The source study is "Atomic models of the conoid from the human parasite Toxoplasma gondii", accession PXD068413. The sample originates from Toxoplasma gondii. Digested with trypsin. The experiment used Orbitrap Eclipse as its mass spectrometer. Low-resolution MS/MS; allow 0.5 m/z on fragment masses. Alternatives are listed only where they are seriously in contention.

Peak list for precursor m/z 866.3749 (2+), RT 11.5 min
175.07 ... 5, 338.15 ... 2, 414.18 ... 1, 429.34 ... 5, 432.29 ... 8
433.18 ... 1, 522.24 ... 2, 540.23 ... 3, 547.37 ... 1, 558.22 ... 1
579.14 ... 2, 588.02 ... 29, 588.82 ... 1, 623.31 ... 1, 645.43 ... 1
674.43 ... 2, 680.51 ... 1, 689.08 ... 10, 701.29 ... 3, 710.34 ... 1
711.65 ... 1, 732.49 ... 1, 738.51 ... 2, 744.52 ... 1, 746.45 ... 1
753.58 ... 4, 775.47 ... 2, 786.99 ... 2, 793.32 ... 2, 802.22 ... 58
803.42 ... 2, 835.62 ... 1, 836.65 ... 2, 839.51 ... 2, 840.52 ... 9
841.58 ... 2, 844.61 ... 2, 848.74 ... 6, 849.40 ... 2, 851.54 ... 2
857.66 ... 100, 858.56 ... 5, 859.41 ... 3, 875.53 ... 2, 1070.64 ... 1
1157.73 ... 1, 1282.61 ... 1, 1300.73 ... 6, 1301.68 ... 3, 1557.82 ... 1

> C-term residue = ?
Arginine (R).

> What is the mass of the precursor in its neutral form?
First m/z − 1.00728, then × 2: 1730.735 Da.

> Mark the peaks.
ion	m/z
y1	175.07
y3	432.29
y4	547.37
y7(2+)	429.34
y10(2+)	588.02
y12(2+)	689.08
y13(2+)	753.58
y14(2+)	802.22
b7	746.45
b8	875.53
b12	1300.73
b14	1557.82
y7-H2O	839.51
y7-NH3	840.52
b5-H2O	540.23
y3 M+1	433.18
y7-NH3 M+1	841.58
b12 M+1	1301.68

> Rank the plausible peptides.
1) EPESDSTEPGRDQER - 99%

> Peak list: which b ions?
b7, b8, b12 and b14.

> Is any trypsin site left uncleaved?
missed=1; after R11.

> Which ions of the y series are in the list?
y1, y3, y4, y7, y10, y12, y13 and y14.

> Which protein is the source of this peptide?
Micronemal protein 6 (MIC6, Q9XYH7), residues 229 to 243.